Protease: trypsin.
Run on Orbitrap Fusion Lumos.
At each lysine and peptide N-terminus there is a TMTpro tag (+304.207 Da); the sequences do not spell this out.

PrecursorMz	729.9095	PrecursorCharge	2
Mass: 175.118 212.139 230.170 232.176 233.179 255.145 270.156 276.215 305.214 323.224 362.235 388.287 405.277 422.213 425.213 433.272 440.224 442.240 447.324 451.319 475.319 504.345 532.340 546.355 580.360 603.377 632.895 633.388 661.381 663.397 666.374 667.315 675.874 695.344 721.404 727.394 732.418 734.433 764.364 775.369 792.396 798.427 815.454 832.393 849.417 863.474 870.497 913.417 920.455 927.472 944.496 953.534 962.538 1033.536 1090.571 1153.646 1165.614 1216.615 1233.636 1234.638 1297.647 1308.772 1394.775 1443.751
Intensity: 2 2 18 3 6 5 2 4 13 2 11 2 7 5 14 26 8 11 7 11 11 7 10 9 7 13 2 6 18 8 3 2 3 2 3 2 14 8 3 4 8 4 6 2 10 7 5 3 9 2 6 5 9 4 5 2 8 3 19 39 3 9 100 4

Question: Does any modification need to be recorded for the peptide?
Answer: Yes, record oxidation on M5.

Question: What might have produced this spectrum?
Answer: QVEAM[+15.9949]EK
Certainty: 99%

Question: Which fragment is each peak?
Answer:
m/z 305.214: tag ion
m/z 405.277: a1
m/z 433.272: b1
m/z 451.319: y1
m/z 504.345: a2
m/z 532.340: b2
m/z 580.360: y2
m/z 633.388: a3
m/z 661.381: b3
m/z 663.397: y3-CH4SO
m/z 727.394: y3
m/z 732.418: b4
m/z 734.433: y4-CH4SO
m/z 798.427: y4
m/z 815.454: b5-CH4SO
m/z 863.474: y5-CH4SO
m/z 927.472: y5
m/z 944.496: b6-CH4SO
m/z 962.538: y6-CH4SO

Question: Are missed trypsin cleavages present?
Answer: None.

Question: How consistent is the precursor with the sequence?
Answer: Calculated m/z: 729.9095; error: 0.0 ppm.

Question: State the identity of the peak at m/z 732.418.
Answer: m/z 732.418 is due to b4, that is, the first 4 residues (QVEA), charge 1+.